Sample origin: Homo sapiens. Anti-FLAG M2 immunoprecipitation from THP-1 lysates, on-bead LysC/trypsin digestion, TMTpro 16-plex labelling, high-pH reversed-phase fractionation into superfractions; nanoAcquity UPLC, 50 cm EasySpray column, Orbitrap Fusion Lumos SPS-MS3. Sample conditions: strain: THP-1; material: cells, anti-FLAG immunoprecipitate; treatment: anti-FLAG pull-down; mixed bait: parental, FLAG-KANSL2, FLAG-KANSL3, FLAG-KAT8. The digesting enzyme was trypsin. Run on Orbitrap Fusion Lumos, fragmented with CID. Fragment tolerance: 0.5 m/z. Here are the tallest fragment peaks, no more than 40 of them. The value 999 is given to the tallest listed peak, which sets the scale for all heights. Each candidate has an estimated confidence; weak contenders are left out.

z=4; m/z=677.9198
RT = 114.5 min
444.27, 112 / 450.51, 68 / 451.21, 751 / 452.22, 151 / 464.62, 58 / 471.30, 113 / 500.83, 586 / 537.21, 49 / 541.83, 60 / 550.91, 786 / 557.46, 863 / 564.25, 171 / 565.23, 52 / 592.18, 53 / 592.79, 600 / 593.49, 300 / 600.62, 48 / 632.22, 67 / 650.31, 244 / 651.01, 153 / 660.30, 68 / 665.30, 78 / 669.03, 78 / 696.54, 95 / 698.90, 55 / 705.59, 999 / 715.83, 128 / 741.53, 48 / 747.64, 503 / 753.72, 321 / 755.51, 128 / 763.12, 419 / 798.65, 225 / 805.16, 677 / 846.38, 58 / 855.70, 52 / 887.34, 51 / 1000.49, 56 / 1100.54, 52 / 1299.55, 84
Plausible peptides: {"(tmtpro)-LVNQQLLADPLVPPQLTIK(tmtpro)": "99%"}
Mods: a TMTpro tag on the N-terminus and a TMTpro tag on K19 | Error: +0.1 ppm | Explained intensity: 76% | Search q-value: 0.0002 | From protein: NADH-ubiquinone oxidoreductase 75 kDa subunit, mitochondrial (NDUFS1, P28331) | Location: 674-692 | Protein's organism: Homo sapiens | Neutral mass: 2707.650 Da | Stretches of unproven order: L1-Q5, P13-L16
Peak labels:
444.27, 112 <b5 2+> / 450.51, 68 <none> / 451.21, 751 <y1> / 452.22, 151 <y1 isotope> / 464.62, 58 <none> / 471.30, 113 <none> / 500.83, 586 <b6 2+> / 537.21, 49 <none> / 541.83, 60 <none> / 550.91, 786 <y7 2+> / 557.46, 863 <b7 2+> / 564.25, 171 <y2> / 565.23, 52 <y2 isotope> / 592.18, 53 <none> / 592.79, 600 <b8 2+> / 593.49, 300 <none> / 600.62, 48 <none> / 632.22, 67 <none> / 650.31, 244 <b9 2+> / 651.01, 153 <none> / 660.30, 68 <none> / 665.30, 78 <y3> / 669.03, 78 <none> / 696.54, 95 <y10-H2O 2+> / 698.90, 55 <b10 2+> / 705.59, 999 <y10 2+> / 715.83, 128 <none> / 741.53, 48 <none> / 747.64, 503 <none> / 753.72, 321 <none> / 755.51, 128 <b11 2+> / 763.12, 419 <y11 2+> / 798.65, 225 <y12 2+> / 805.16, 677 <b12 2+> / 846.38, 58 <none> / 855.70, 52 <none> / 887.34, 51 <b5> / 1000.49, 56 <b6> / 1100.54, 52 <y7> / 1299.55, 84 <b9>